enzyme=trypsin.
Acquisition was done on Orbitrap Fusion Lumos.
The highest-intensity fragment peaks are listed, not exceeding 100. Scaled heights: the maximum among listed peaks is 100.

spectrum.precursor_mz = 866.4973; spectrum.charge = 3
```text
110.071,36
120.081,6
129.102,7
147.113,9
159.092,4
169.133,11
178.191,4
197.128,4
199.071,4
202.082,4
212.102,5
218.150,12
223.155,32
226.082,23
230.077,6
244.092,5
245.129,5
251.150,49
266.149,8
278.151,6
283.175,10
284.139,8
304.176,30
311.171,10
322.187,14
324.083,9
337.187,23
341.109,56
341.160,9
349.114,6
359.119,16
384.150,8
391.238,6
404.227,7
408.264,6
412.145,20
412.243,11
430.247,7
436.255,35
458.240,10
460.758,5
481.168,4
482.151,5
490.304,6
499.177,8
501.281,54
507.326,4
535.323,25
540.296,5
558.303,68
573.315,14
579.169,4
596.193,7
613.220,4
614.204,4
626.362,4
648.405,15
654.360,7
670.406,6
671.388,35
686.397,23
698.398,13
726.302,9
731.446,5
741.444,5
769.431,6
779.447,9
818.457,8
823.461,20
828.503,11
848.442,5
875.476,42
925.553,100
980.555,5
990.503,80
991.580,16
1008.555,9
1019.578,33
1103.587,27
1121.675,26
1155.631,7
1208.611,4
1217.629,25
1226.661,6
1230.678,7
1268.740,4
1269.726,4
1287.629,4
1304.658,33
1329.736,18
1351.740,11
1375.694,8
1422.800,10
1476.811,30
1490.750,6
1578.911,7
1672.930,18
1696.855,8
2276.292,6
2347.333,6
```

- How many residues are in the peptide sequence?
  Residue count: 26.

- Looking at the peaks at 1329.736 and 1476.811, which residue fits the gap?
  The difference is 147.075, which corresponds to phenylalanine (F), residue mass 147.068.

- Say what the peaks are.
  Imm-H = 110.071; Imm-F = 120.081; y1-H2O = 129.102; y1 = 147.113; int(PGG) = 212.102; a2 = 223.155; b2 = 251.150; int(APP) = 266.149; y2 = 278.151; b3-H2O = 304.176; int(VPGG) = 311.171; b3 = 322.187; int(PPAA) = 337.187; y3 = 391.238; int(PPAAV) = 436.255; int(PGGVF) = 458.240; b9(2+) = 460.758; y4 = 490.304; int(PPAAVV) = 535.323; b6 = 573.315; y12-NH3(2+) = 626.362; b7 = 686.397; y7 = 731.446; b8 = 823.461; y8 = 828.503; y9 = 925.553; a10 = 991.580; b10 = 1019.578; y11 = 1121.675; b12-H2O = 1155.631; b13 = 1230.678; y12 = 1268.740; b14 = 1329.736; b15 = 1476.811; y16 = 1578.911; b17 = 1672.930; y23 = 2276.292; y24 = 2347.333

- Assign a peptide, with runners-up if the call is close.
  HLAPPGLHPVPGGVFPVPPAAVVLMK
Certainty: near certain
Also possible: none close

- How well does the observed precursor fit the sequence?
  The error is -0.6 ppm relative to the theoretical m/z of 866.4978.

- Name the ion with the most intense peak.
  What appears at m/z 925.553 is y9, namely the last 9 residues (PPAAVVLMK), charge 1+.

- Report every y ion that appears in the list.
  y1, y2, y3, y4, y7, y8, y9, y11, y12, y16, y23 and y24.

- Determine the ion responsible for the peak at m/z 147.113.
  m/z 147.113: y1, the last residue (K), charge 1+.